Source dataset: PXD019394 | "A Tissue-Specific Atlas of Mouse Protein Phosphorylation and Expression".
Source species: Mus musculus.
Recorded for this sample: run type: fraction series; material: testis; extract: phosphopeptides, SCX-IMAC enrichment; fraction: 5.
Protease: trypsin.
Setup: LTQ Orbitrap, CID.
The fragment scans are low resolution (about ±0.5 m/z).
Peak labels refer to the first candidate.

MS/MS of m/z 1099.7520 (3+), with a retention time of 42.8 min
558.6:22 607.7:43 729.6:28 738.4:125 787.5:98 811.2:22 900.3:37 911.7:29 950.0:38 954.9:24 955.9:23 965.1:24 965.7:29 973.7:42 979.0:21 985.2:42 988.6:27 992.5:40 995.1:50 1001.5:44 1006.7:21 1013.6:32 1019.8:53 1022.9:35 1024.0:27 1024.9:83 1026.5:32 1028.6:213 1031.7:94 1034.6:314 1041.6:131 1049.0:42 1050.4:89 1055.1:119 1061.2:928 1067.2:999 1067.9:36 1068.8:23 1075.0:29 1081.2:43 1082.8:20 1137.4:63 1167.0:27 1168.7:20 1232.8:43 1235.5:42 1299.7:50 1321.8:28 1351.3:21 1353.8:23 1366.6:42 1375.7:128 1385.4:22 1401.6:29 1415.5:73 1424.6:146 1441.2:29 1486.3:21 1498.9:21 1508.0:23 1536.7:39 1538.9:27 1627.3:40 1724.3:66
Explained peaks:
mz,ion
1415.5,y(12)
787.5,y(14)²⁺ +GT
1167.0,y(21)²⁺
1424.6,y(25)²⁺
1508.0,y(26)²⁺ +S[Phospho]
1536.7,y(27)²⁺ +G
1024.9,y(27)³⁺
1137.4,b(11)
1351.3,b(13) +DV
1299.7,b(24)²⁺
1031.7,y(19)-H3PO4²⁺
1050.4,b(21)-H3PO4²⁺
738.4,y(14)-H3PO4²⁺ or b(8)-H3PO4
1375.7,y(25)-H3PO4²⁺ or y(24)²⁺
1067.2,parent-H3PO4³⁺
Candidates, best first:
1. GPAGS[Phospho]PC[Carbamidomethyl]EEGDDVEEDGTSDLRDEASS[Phospho]VTR | very weak
2. GPAGS[Phospho]PC[Carbamidomethyl]EEGDDVEEDGTSDLRDEAS[Phospho]SVTR | very weak
3. GPAGS[Phospho]PC[Carbamidomethyl]EEGDDVEEDGTSDLRDEASSVT[Phospho]R | very weak
The peaks do not settle the modification site.
Taxon: Mus musculus
Measured neutral mass: 3296.234 Da